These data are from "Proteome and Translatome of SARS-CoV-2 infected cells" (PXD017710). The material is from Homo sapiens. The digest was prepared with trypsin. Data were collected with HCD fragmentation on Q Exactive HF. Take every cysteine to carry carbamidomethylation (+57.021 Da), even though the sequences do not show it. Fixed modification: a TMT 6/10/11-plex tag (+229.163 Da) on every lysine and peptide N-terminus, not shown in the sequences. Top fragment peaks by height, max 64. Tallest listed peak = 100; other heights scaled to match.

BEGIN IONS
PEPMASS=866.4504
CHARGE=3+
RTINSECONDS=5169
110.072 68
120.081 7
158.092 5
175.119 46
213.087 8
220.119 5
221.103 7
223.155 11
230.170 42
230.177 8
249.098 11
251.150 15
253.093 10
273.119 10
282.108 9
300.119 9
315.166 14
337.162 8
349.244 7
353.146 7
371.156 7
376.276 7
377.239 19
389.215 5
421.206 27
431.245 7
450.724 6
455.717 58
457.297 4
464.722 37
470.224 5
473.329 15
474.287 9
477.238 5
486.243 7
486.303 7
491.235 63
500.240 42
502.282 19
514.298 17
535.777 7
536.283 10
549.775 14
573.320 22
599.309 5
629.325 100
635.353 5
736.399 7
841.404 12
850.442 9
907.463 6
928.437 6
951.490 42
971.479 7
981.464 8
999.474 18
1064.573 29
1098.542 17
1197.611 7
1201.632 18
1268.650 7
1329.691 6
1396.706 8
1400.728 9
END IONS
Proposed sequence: FHDPDSAVVAQHLTNTVFVDR - 0.99
PTMs: only the fixed ones | Theoretical neutral mass: 2596.3237 Da | Backbone bonds with an ion: 18 of 20 | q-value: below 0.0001 | From protein: Serine/arginine-rich splicing factor 11 (SRSF11, Q05519) | Order not shown by the fragments: P4-D5, V19-D20
Matched peaks: 629.33 (b(3)) | 110.07 (Imm-H) | 491.24 (b(7)-H2O^2) | 455.72 (b(6)-H2O^2) | 175.12 (y(1)) | 951.49 (y(8)) | 230.17 (intact tag) | 500.24 (b(7)^2) | 464.72 (b(6)^2) | 1064.57 (y(9)) | 421.21 (b(5)^2) | 377.24 (b(1)) | 1201.63 (y(10)) | 999.47 (b(7)) | 514.30 (b(2)) | 1098.54 (b(8)) | 251.15 (int HL) | 549.78 (b(8)^2) | 315.17 (b(3)^2) | 841.40 (b(5)) | 223.16 (int HL-CO) | 536.28 (y(4)) | 253.09 (int HD) | 273.12 (y(2)-NH3) | 282.11 (int PDS-H2O) | 850.44 (y(7)) | 1400.73 (y(12)) | 300.12 (int PDS) | 213.09 (int DP) | 337.16 (int AQH) | 981.46 (b(7)-H2O) | 1396.71 (b(11)) | 736.40 (y(6)) | 971.48 (a(7)) | 349.24 (a(1)) | 1197.61 (b(9)) | 371.16 (int PDSA) | 1268.65 (b(10)) | 120.08 (Imm-F) | 486.30 (a(2)) | 928.44 (b(6)) | 1329.69 (y(11)) | 599.31 (b(9)^2) | 389.22 (y(3)) | 635.35 (y(5)) | 158.09 (y(1)-NH3) | 470.22 (int PDSAV)